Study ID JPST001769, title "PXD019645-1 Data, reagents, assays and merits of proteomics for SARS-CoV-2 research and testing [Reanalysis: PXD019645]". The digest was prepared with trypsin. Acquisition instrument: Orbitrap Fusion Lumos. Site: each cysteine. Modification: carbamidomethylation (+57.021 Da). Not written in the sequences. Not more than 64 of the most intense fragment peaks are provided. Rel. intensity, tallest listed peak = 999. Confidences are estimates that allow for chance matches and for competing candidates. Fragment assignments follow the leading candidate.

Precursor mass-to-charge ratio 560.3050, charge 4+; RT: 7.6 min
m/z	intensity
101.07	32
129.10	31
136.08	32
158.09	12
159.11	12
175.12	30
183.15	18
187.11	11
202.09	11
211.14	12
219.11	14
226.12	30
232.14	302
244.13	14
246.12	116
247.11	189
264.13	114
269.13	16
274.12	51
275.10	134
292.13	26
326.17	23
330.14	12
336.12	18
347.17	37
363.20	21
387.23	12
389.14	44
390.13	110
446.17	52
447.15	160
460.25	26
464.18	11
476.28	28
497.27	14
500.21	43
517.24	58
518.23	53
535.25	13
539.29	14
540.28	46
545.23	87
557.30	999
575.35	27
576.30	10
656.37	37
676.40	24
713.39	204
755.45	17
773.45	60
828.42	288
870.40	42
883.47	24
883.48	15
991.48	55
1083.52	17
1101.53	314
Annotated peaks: y1 175.12, y3 363.20, y4 476.28, y5 575.35, y6 676.40, y7 773.45, y7 2+ 387.23, b2 187.11, y1-NH3 158.09, y7-H2O 755.45, y11-H2O 2+ 576.30, a2 159.11, Imm-Q 101.07
Leading candidate: VSPPLSHHTLPNGQPTVLTSR (confidence 90%)
Modifications: none
Elemental formula: C98H160N30O30
Calculated mass: 2237.1917 Da
Bond coverage: 7 of 20
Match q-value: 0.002